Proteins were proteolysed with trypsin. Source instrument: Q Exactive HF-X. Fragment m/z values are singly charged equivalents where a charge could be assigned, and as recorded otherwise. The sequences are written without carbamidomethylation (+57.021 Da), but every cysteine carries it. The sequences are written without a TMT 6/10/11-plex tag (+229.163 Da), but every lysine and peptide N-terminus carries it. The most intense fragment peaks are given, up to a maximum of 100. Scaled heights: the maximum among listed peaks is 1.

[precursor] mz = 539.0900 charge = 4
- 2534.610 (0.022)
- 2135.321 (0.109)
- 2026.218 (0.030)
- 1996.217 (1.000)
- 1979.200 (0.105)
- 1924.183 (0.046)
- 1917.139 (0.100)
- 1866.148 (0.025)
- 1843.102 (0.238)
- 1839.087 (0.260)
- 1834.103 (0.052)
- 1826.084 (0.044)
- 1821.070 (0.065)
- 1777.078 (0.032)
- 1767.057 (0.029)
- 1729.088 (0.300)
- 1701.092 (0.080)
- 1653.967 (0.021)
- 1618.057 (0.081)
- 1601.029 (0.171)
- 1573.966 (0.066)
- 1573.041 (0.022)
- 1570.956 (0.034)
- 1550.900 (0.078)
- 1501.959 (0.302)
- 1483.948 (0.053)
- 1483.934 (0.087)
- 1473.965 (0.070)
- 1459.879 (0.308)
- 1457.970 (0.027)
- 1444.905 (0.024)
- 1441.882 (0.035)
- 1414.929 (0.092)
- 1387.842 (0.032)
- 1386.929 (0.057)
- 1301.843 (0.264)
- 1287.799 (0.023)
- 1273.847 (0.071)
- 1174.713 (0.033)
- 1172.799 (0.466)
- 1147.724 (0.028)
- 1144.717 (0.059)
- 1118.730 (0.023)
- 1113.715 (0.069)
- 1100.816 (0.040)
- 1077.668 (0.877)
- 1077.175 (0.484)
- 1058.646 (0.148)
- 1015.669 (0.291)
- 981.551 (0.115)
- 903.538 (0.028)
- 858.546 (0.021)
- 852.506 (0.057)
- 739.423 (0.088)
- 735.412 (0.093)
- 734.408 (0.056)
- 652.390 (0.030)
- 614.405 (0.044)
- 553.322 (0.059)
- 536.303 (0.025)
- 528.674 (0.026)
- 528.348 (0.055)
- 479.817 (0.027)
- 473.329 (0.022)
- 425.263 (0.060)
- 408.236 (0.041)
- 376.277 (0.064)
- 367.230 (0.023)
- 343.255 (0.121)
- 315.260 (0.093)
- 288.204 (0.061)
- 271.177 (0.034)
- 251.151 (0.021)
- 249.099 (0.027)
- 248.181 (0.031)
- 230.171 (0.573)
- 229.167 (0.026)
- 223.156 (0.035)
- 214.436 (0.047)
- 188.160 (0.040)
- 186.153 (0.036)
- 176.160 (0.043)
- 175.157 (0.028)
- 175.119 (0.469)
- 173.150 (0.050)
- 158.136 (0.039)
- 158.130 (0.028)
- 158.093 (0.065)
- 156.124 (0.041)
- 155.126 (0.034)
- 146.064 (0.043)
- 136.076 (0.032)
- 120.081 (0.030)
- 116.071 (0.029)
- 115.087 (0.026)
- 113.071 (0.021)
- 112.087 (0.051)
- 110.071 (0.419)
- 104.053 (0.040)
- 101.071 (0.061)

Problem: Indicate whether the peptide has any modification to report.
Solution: No modification to report.

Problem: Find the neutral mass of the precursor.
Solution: 2152.331 Da, i.e. (m/z − 1.00728) × 4.

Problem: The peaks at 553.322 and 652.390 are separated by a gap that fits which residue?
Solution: A residue mass of 99.068, that of valine (V), matches the observed gap of 99.068.

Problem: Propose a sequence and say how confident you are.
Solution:
  LKKDEISVQHIR | 99%

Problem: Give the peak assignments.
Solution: imm. Q at 101.071, imm. H at 110.071, imm. R-NH3 at 112.087, y1-NH3 at 158.093, y1 at 175.119, tag ion at 230.171, y2-NH3 at 271.177, y2 at 288.204, a1 at 315.260, b1 at 343.255, y3-NH3 at 408.236, y3 at 425.263, y4 at 553.322, y5 at 652.390, y6 at 739.423, y7 at 852.506, y8 at 981.551, p^2+ at 1077.175, p^2+ 13C at 1077.668, b4 at 1172.799, a5 at 1273.847, b5 at 1301.843, a6 at 1386.929, b6 at 1414.929, a7 at 1473.965, b7-H2O at 1483.948, b7 at 1501.959, a8 at 1573.041, b8 at 1601.029, a9 at 1701.092, b9 at 1729.088, b10 at 1866.148

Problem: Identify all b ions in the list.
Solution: b1, b4, b5, b6, b7, b8, b9 and b10.

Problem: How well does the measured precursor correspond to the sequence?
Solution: The deviation from the calculated m/z of 539.0898 is +0.4 ppm.

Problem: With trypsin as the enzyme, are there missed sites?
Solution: The chain stayed uncut after K2 and K3, which makes 2.

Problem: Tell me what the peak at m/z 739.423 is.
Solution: The annotation at m/z 739.423 is y6, which stands for the last 6 residues (SVQHIR), charge 1+.